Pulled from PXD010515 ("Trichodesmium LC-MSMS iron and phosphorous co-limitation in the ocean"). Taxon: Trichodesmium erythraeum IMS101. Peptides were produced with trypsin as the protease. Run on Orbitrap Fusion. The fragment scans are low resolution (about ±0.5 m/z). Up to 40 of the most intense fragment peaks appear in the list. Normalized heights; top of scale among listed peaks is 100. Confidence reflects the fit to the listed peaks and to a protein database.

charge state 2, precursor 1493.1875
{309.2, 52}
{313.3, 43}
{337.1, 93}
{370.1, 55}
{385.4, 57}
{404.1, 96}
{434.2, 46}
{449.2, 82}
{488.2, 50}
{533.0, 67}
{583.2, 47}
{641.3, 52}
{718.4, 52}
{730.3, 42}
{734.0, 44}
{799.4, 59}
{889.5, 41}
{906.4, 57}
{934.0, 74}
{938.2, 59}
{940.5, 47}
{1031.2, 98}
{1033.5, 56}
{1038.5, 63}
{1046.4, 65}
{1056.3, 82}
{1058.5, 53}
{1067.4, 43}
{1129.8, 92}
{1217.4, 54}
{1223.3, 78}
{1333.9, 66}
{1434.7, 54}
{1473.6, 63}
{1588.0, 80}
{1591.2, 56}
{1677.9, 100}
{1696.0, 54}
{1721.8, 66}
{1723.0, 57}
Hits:
  TEAADETSC(+57.02)DIAPLEDFLTLMEGTSLR, 60%
Peak assignments:
  533.0 y(5)
  1721.8 y(15)
  906.4 y(8)
  718.4 b(7)
  488.2 b(5)